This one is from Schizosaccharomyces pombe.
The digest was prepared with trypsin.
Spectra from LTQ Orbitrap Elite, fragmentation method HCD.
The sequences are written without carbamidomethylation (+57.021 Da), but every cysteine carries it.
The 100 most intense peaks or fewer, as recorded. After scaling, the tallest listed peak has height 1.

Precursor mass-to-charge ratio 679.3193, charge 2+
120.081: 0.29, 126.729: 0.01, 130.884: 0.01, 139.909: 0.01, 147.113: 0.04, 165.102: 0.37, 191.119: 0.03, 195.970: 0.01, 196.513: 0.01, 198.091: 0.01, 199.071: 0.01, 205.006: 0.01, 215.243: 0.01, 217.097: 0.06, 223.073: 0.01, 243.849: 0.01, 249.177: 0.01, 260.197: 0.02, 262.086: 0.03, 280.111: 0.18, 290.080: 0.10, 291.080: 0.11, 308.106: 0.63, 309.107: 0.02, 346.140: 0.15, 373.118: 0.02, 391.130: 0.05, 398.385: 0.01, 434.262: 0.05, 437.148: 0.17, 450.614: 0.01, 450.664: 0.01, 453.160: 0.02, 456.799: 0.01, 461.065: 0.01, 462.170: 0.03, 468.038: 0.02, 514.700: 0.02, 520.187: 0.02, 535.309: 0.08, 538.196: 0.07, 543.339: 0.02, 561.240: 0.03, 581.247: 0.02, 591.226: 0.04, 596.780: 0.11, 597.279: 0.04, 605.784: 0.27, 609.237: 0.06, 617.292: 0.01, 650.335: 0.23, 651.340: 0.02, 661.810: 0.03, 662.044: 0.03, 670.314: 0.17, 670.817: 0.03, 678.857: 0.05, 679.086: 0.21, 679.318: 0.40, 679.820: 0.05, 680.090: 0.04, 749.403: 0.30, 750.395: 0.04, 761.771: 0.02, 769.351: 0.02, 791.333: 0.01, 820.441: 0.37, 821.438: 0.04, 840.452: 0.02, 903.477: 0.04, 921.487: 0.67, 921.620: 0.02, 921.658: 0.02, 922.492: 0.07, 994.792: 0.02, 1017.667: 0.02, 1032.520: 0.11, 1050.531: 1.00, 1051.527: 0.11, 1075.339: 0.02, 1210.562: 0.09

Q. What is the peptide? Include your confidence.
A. FCETAVDTSSIK
Certainty: 99%

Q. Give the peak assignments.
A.
- 1050.531: y10
- 921.487: y9
- 308.106: b2
- 679.318: p++
- 820.441: y8
- 749.403: y7
- 120.081: immonium F
- 605.784: y11++
- 650.335: y6
- 280.111: a2
- 437.148: b3
- 670.314: p-H2O++
- 1032.520: y10-H2O
- 596.780: y11-H2O++
- 1051.527: y10 13C
- 290.080: int. CE
- 1210.562: y11
- 535.309: y5
- 922.492: y9 13C
- 538.196: b4
- 609.237: b5
- 434.262: y4
- 679.820: p++ 13C
- 391.130: int. CET
- 591.226: b5-H2O
- 821.438: y8 13C
- 597.279: y11-H2O++ 13C
- 147.113: y1
- 903.477: y9-H2O
- 262.086: int. CE-CO
- 670.817: p-H2O++ 13C
- 651.340: y6 13C
- 520.187: b4-H2O
- 260.197: y2
- 309.107: b2 13C
- 373.118: int. CET-H2O

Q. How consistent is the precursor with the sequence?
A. Compared with the calculated m/z (679.3188), the error amounts to +0.7 ppm.